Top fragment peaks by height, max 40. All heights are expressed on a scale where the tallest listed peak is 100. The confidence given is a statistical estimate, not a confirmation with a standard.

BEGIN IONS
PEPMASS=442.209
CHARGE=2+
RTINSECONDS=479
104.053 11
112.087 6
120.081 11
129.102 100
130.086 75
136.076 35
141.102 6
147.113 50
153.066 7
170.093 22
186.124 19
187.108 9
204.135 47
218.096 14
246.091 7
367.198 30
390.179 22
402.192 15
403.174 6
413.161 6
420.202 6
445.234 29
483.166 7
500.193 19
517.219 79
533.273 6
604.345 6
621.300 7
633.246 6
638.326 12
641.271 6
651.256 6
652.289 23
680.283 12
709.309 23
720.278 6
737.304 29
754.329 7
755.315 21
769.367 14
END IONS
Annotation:
* 129.10 = y1-H2O
* 517.22 = b4
* 130.09 = y1-NH3
* 147.11 = y1
* 204.14 = y2
* 136.08 = imm(Y)
* 367.20 = y3
* 737.30 = b6
* 709.31 = a6
* 652.29 = a5
* 500.19 = b4-NH3
* 186.12 = y2-H2O
* 402.19 = b3
* 769.37 = y6
* 218.10 = a2
* 638.33 = y5
* 680.28 = b5
* 104.05 = imm(M)
* 187.11 = y2-NH3
* 246.09 = b2
* 621.30 = y5-NH3
* 720.28 = b6-NH3
* 112.09 = imm(R-NH3)
* 403.17 = MRD internal
Suggested sequence: NMRDYGK
Assignment confidence: 0.99
Not ruled out: none found
Chemical formula: C36H58N12O12S; Calculated monoisotopic mass: 882.4018 Da; Share of listed intensity explained: 79%; Backbone bonds with an ion: 6 of 6; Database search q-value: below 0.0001; Organism: Mus musculus

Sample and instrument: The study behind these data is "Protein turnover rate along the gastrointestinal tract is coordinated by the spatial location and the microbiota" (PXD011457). Species: Mus musculus. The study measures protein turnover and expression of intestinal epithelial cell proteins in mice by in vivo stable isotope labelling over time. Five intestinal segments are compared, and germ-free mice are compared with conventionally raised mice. Recorded for this sample: fraction: SAX fraction pH 11. Protease used: trypsin. The data were collected using HCD fragmentation.